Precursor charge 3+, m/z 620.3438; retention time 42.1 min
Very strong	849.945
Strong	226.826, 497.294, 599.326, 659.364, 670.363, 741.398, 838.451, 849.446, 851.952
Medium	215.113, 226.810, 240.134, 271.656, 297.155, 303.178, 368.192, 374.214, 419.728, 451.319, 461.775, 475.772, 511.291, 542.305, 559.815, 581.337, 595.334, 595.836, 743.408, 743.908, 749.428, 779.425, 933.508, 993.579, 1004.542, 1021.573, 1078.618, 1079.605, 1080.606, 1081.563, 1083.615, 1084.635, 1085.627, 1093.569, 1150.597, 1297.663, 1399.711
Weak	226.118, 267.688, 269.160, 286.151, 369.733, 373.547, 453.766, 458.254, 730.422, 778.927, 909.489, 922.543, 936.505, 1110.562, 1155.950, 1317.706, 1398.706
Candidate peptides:
- [+304.2071]-RTFGPSAPAAGPAAAGR, probability 0.99
Modifications: a TMTpro tag on the N-terminus; Molecular formula: C75[13C]7H132N24[15N]2O23; Monoisotopic mass: 1858.0134 Da; Precursor mass error: -2.1 ppm; Bond coverage: 12 of 16; Protein match: Translation initiation factor IF-2 (infB, Q6MMS6); Position in protein: 321-337; Precursor neutral mass: 1858.010 Da; Order not fixed by the main ion series: P5-S6, P12-A13, A15-R17
Identified fragments: 215.113 y2-NH3 | 226.118 internal AGP | 240.134 internal APA | 271.656 y6++ | 286.151 y3-NH3 | 297.155 internal PAAG | 303.178 y3 | 368.192 internal PAAAG | 374.214 y4 | 419.728 y10++ | 475.772 b6++ | 511.291 b7++ | 542.305 y6 | 559.815 b8++ | 595.334 b9++ | 595.836 b9++ 13C | 599.326 y7 | 659.364 b11++ | 670.363 y8 | 741.398 y9 | 743.408 b13++ | 743.908 b13++ 13C | 749.428 b4-NH3 | 778.927 b14++ | 779.425 b14++ 13C | 838.451 y10 | 909.489 y11 | 933.508 b6-NH3 | 993.579 a7 | 1004.542 b7-NH3 | 1021.573 b7 | 1093.569 y13 | 1150.597 y14 | 1297.663 y15 | 1398.706 y16 | 1399.711 y16 13C

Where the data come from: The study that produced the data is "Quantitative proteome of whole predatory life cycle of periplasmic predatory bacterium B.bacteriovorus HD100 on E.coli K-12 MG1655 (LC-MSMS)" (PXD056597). Sample: Bdellovibrio bacteriovorus HD100. Peptides were generated by digestion with trypsin. Source instrument: Orbitrap Fusion Lumos.